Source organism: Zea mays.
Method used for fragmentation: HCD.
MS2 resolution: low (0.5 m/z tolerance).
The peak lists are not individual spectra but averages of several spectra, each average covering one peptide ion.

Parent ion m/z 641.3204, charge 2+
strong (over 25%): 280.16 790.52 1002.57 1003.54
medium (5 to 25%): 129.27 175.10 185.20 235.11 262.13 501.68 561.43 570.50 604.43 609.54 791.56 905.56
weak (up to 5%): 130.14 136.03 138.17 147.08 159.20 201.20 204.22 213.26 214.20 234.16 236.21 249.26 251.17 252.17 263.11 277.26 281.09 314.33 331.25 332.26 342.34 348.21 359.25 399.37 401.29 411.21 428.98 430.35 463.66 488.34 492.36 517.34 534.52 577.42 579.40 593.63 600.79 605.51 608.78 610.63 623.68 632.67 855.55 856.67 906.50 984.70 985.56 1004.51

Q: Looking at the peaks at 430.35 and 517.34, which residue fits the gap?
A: Measured gap 86.99 versus residue mass 87.03: a match to serine (S).

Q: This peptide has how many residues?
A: Length: 12 residues.

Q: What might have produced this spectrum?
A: AAHPDWSSAAIR, almost certain

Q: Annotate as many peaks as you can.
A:
ion	m/z
y1	175.10
y4	430.35
y5	517.34
y6	604.43
y7	790.52
y8	905.56
y9	1002.57
y10 2+	570.50
b3	280.16
b5	492.36
y3-NH3	342.34
y10-H2O 2+	561.43
b3-H2O	262.13
imm W	159.20
y6 13C	605.51
y7 13C	791.56
y8 13C	906.50
y9 13C	1003.54

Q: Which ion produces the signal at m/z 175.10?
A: That peak, m/z 175.10, is y1: the last residue (R), charge 1+.

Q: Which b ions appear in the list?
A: b3 and b5.